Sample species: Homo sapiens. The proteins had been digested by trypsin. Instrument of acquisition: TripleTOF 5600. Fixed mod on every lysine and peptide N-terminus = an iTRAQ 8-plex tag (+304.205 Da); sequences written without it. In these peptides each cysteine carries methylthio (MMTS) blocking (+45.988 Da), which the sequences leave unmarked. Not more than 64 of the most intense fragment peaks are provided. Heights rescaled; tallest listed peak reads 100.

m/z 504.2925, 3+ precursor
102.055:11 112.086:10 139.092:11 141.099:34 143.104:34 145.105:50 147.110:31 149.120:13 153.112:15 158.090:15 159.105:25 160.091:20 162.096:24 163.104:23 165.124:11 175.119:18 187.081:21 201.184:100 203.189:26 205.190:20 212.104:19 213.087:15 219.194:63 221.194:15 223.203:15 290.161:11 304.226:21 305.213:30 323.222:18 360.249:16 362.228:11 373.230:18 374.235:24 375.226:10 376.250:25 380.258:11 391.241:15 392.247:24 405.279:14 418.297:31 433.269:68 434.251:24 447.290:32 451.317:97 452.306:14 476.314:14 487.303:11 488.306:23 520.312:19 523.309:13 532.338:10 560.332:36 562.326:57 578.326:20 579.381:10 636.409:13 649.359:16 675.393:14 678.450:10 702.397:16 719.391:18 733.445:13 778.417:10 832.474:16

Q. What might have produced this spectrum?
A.
- AAMAEPNAK (confidence 90%)

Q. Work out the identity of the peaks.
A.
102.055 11 imm(E)
112.086 10 ?
139.092 11 ?
141.099 34 ?
143.104 34 ?
145.105 50 ?
147.110 31 ?
149.120 13 ?
153.112 15 ?
158.090 15 ?
159.105 25 ?
160.091 20 ?
162.096 24 ?
163.104 23 ?
165.124 11 ?
175.119 18 ?
187.081 21 ?
201.184 100 ?
203.189 26 ?
205.190 20 ?
212.104 19 ?
213.087 15 ?
219.194 63 ?
221.194 15 ?
223.203 15 ?
290.161 11 ?
304.226 21 ?
305.213 30 tag ion
323.222 18 ?
360.249 16 ?
362.228 11 ?
373.230 18 ?
374.235 24 ?
375.226 10 ?
376.250 25 b1
380.258 11 ?
391.241 15 ?
392.247 24 ?
405.279 14 ?
418.297 31 ?
433.269 68 ?
434.251 24 ?
447.290 32 b2
451.317 97 y1
452.306 14 ?
476.314 14 ?
487.303 11 ?
488.306 23 ?
520.312 19 ?
523.309 13 ?
532.338 10 ?
560.332 36 ?
562.326 57 ?
578.326 20 b3
579.381 10 ?
636.409 13 y3
649.359 16 b4
675.393 14 ?
678.450 10 ?
702.397 16 ?
719.391 18 ?
733.445 13 y4
778.417 10 b5
832.474 16 ?

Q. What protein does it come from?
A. Squalene monooxygenase (SQLE, Q14534), residues 236 to 244.